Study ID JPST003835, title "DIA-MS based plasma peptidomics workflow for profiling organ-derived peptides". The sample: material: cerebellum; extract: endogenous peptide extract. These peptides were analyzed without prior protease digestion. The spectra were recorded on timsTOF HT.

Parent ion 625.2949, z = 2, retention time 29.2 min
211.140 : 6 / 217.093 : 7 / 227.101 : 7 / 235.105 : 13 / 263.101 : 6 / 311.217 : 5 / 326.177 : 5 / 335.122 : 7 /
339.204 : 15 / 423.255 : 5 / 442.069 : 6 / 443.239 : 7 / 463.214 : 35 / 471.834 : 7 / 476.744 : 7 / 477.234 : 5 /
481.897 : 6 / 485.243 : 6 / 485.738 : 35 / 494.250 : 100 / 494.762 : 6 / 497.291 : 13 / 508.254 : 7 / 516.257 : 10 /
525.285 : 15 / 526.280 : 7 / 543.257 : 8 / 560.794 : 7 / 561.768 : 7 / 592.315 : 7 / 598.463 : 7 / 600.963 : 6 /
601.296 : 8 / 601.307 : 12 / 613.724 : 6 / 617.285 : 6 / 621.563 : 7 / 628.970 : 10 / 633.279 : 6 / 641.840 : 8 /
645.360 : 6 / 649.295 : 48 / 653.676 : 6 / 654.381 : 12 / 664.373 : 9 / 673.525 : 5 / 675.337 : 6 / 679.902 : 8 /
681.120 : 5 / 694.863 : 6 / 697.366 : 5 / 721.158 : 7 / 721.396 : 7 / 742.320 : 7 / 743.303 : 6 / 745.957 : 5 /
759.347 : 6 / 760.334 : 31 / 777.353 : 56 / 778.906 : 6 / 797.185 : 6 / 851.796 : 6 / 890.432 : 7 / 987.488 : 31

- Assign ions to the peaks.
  [(494.250, "y8^2"), (777.353, "y6"), (649.295, "y5"), (463.214, "y4"), (485.738, "y8-17^2"), (760.334, "y6-17"), (987.488, "y8"), (339.204, "internal PLQ"), (525.285, "internal PLQW"), (235.105, "a2"), (516.257, "internal WKNS"), (543.257, "y9-17^2"), (601.296, "b5"), (890.432, "y7"), (335.122, "y3"), (443.239, "internal QWK"), (485.243, "y8-18^2"), (263.101, "b2"), (759.347, "y6-18")]

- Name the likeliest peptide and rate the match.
  FDPLQWKNSD
Chance of being right: 99%

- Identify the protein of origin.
  Secretogranin-1 (Chgb, P16014), residues 524 to 533.